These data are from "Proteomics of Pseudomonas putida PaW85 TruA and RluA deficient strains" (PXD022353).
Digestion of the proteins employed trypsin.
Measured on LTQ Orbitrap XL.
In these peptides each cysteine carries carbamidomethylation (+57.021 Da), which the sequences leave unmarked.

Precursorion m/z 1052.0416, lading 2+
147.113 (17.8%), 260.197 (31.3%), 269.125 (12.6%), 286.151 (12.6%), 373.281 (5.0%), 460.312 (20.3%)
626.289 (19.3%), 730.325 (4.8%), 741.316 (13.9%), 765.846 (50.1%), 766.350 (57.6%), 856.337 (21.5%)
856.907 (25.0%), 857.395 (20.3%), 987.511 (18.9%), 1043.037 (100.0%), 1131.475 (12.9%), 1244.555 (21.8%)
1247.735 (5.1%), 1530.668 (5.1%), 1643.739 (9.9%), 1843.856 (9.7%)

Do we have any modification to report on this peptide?
None.

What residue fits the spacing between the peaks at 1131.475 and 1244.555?
For a gap of 113.080, the match is leucine or isoleucine (L/I), with residue mass 113.084.

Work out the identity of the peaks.
147.113 y1 +K; 260.197 y2 +L; 373.281 y3 +L; 460.312 y4 +S; 1247.735 y11; 987.511 y17^2+; 286.151 b2 +ER; 626.289 b5 +PQD; 741.316 b6 +D; 856.337 b7 +D; 1131.475 b9 +FQ; 1244.555 b10 +L; 730.325 b12^2+ +SQ; 1530.668 b13 +A; 765.846 b13^2+; 1643.739 b14 +L; 1843.856 b16 +SL; 269.125 b2-NH3; 856.907 b15-H2O^2+; 857.395 b15-NH3^2+; 1043.037 precursor-H2O^2+; 766.350 b13^2+ iso1

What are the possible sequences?
#1 ERPQDDDFQLSQALSLLK	very high, 99%

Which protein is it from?
Carboxy-terminal-processing protease (ctpA, Q88CX2), residues 413 to 430.

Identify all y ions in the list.
y1, y2, y3, y4, y11 and y17.